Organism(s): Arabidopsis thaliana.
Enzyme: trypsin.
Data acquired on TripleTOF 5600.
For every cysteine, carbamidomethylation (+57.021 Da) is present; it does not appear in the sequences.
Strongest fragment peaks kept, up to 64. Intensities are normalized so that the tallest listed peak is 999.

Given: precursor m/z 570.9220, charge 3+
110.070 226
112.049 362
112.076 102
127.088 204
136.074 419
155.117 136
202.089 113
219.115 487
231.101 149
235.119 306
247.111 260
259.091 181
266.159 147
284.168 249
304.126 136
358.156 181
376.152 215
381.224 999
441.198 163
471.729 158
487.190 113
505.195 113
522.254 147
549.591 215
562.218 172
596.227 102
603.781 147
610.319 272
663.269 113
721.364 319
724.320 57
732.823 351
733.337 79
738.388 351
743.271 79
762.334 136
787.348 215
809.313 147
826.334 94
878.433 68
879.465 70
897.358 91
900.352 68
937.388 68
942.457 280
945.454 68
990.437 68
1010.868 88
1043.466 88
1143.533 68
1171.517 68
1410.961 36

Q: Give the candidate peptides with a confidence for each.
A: M[Oxidation]VEEYTGM[Oxidation]QTQPHK, 0.99

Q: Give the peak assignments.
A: {"284.168": "y2 +HK", "381.224": "y3 +P", "610.319": "y5 +TQ", "738.388": "y6 +Q", "942.457": "y8 +GM[Oxidation]", "471.729": "y8++", "1043.466": "y9 +T", "522.254": "y9++", "603.781": "y10++ +Y", "732.823": "y12++ +EE", "247.111": "b2 +M[Oxidation]V", "376.152": "b3 +E", "505.195": "b4 +E", "826.334": "b7 +YTG", "266.159": "y2-H2O", "721.364": "y6-NH3", "724.320": "y12-NH3++", "441.198": "b4-CH4SO", "487.190": "b4-H2O", "762.334": "b7-CH4SO", "219.115": "a2", "549.591": "p-CH4SO+++", "231.101": "int EE-CO", "235.119": "int PH", "259.091": "int EE", "358.156": "int VEE", "110.070": "immonium H", "136.074": "immonium Y", "733.337": "y12++ iso1"}